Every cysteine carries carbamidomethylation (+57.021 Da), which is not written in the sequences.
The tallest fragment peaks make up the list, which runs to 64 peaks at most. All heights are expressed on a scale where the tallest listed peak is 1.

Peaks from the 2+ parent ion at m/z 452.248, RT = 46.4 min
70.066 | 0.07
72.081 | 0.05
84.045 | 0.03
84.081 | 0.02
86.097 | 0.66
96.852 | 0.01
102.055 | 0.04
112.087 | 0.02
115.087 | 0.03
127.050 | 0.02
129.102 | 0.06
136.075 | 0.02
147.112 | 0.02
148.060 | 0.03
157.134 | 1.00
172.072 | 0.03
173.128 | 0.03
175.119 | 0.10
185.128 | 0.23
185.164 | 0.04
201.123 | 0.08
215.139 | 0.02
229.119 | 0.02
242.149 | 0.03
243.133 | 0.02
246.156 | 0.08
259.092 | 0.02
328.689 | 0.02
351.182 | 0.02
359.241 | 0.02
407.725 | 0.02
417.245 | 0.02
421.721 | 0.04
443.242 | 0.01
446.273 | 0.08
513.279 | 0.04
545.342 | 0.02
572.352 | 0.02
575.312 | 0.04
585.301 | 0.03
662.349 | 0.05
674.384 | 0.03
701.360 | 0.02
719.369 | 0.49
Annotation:
* 175.119 = y_1 +R
* 246.156 = y_2 +A
* 359.241 = y_3 +L
* 446.273 = y_4 +S
* 575.312 = y_5 +E
* 662.349 = y_6 +S
* 719.369 = y_7 +G
* 185.128 = b_2 +AI
* 242.149 = b_3 +G
* 701.360 = y_7-H2O
* 351.182 = y_7-H2O^2
* 407.725 = y_8-H2O^2
* 157.134 = a_2
* 443.242 = parent-H2O^2
* 173.128 = internal SL-CO
* 201.123 = internal SL
* 84.045 = imm E-H2O
* 86.097 = imm L/I
* 102.055 = imm E
* 112.087 = imm R-NH3
First choice: AIGSESLAR [almost certain, 99%]
Formula: C37H66N12O14 | Calculated mass: 902.4821 Da | Matched intensity: 81% | Backbone bonds with an ion: 7 of 8 | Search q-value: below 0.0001 | Source protein: Phosphomannomutase/phosphoglucomutase (algC, P26276) | Residues: 38-46 | Order not shown by the fragments: A1-I2

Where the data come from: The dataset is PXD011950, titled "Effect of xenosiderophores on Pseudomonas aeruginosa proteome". The sample was taken from Pseudomonas aeruginosa PAO1. Conditions of this sample: strain: PAO1; material: cell lysate; medium: iron-starvation medium. Protease: trypsin. Mass spectrometer: Q Exactive.